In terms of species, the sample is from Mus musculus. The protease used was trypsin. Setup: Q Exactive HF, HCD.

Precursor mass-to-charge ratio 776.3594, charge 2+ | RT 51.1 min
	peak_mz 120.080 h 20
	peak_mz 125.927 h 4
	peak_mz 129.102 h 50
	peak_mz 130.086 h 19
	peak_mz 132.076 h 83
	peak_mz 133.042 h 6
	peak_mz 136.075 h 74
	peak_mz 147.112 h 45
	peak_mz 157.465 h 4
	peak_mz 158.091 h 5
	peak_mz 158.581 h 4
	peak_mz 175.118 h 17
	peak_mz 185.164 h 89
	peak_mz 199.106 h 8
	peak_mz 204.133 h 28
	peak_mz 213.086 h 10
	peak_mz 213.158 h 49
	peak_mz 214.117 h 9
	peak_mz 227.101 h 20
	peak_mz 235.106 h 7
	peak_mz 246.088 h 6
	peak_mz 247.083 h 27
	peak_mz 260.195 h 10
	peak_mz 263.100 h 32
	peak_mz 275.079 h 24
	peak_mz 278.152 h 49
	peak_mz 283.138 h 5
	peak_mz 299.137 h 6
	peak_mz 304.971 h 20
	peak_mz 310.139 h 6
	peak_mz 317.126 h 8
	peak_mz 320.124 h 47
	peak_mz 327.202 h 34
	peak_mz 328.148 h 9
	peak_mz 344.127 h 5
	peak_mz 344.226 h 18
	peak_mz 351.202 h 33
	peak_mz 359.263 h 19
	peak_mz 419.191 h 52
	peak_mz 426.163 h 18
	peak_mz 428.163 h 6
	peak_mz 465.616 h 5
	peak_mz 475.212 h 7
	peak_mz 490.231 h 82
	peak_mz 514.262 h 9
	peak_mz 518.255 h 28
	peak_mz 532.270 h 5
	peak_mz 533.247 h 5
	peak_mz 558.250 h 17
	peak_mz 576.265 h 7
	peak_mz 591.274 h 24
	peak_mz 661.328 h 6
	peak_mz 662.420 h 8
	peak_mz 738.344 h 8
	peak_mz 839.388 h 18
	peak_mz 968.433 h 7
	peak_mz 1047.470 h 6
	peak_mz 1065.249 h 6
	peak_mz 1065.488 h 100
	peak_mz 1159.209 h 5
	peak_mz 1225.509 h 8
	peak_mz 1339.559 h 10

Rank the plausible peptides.
LVNC(cam)PETFTPDMK (very high, 99%)

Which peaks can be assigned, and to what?
120.080 imm(F), 129.102 y1-H2O+, 130.086 y1-NH3+, 133.042 imm(C(cam)), 147.112 y1+, 185.164 a2+, 199.106 int(TP), 213.086 int(PD), 213.158 b2+, 214.117 int(VN), 227.101 int(PE), 247.083 int(NC(cam)-CO), 275.079 int(NC(cam)), 278.152 y2+, 310.139 int(PET-H2O), 327.202 b3+, 328.148 int(PET), 344.127 int(PDM), 490.231 y4+, 533.247 y9++, 576.265 int(PETFT), 591.274 y5+, 738.344 y6+, 839.388 y7+, 968.433 y8+, 1047.470 y9-H2O+, 1065.488 y9+, 1225.509 y10+, 1339.559 y11+